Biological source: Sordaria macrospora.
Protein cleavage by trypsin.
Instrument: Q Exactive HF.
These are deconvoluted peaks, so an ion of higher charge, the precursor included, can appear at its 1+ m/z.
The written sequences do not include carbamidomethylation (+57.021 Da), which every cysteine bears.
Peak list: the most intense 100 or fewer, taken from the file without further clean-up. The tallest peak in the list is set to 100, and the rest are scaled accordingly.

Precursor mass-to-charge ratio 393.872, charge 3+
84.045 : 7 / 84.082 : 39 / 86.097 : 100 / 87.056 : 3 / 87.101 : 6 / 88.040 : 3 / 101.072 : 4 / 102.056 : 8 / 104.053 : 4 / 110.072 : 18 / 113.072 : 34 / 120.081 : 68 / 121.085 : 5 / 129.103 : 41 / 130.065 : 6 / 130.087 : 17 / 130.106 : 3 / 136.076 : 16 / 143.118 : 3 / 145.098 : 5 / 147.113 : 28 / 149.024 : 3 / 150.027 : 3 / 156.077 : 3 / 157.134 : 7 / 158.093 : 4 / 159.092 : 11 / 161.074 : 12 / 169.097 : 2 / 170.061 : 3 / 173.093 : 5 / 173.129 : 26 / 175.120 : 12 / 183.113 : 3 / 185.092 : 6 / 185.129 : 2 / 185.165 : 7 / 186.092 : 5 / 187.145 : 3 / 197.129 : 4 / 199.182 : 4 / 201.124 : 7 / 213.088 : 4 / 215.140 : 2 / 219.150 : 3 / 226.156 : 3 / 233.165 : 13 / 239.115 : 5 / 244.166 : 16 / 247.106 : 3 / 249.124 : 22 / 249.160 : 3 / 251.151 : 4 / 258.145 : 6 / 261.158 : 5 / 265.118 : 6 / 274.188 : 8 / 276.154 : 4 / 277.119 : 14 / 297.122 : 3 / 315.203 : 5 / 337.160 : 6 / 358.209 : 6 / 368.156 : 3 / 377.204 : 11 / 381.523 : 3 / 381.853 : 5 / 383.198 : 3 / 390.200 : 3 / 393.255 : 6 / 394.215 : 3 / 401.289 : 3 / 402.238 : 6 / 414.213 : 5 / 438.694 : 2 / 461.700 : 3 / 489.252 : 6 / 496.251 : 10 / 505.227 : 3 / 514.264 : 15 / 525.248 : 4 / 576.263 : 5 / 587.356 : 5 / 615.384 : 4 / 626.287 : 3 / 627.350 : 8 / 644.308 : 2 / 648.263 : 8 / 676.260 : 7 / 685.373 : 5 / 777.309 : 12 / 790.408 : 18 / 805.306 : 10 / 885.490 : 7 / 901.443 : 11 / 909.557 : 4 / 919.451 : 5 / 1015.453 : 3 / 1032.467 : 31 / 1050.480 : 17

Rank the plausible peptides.
1. IFEYLHTEK, probability 99%

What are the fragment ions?
147.113 y1
276.154 y2
377.204 y3
514.264 y4
627.350 y5
790.408 y6
919.451 y7
261.158 b2
390.200 b3
129.103 y1-H2O
130.087 y1-NH3
258.145 y2-H2O
130.065 y2-NH3^2+
496.251 y4-H2O
249.124 y4-NH3^2+
901.443 y7-H2O
525.248 y8-NH3^2+
233.165 a2
239.115 HT internal
251.151 LH internal
277.119 FE internal
368.156 HTE internal
414.213 YLH internal
84.045 imm E-H2O
84.082 imm K-NH3
86.097 imm L/I
102.056 imm E
110.072 imm H
120.081 imm F
136.076 imm Y
87.101 imm L/I iso1
121.085 imm F iso1
130.106 y1-H2O iso1

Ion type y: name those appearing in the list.
y1, y2, y3, y4, y5, y6 and y7.

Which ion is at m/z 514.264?
The signal at m/z 514.264 corresponds to y4, namely the last 4 residues (HTEK), charge 1+.

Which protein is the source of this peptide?
BRO domain-containing protein 1 (SMACR_01835, A0A8S9A5V3), residues 453 to 461.